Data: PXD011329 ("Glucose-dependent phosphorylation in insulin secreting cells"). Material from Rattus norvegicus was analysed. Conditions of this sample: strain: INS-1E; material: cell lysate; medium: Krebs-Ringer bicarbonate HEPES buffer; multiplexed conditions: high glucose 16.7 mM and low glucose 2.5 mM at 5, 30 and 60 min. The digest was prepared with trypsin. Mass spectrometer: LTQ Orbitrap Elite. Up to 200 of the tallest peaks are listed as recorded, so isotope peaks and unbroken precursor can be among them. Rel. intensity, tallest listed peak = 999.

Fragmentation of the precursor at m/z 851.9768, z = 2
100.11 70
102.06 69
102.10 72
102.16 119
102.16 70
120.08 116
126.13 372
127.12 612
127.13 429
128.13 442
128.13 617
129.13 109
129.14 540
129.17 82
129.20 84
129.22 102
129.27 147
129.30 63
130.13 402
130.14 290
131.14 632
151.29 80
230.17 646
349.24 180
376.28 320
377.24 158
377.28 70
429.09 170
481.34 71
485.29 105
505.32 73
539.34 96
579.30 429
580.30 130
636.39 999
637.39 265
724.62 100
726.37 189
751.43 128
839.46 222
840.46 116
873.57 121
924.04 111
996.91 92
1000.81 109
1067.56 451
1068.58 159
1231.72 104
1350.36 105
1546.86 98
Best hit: (tmt)-FSDFLLDPYK(tmt), 99%
Elemental formula: C77[13C]8H125N13[15N]2O21; Theoretical neutral mass: 1701.9384 Da; Precursor error: +0.4 ppm; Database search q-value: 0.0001; Protein: Tyrosine-protein kinase BAZ1B (Baz1b, A6J0E2); Species: Rattus norvegicus; Observed mass: 1701.939 Da
Matched peaks: imm F at 120.08, tag reporter at 126.13, tag reporter at 127.12, tag reporter at 127.13, tag reporter at 128.13, tag reporter at 128.13, tag reporter at 129.13, tag reporter at 129.14, tag reporter at 130.13, tag reporter at 130.14, tag reporter at 131.14, intact tag at 230.17, a1 at 349.24, y1 at 376.28, b1 at 377.24, y1 iso1 at 377.28, y2 at 539.34, b3 at 579.30, b3 iso1 at 580.30, y3 at 636.39, y3 iso1 at 637.39, b4 at 726.37, y4 at 751.43, b5 at 839.46, b5 iso1 at 840.46, b7 at 1067.56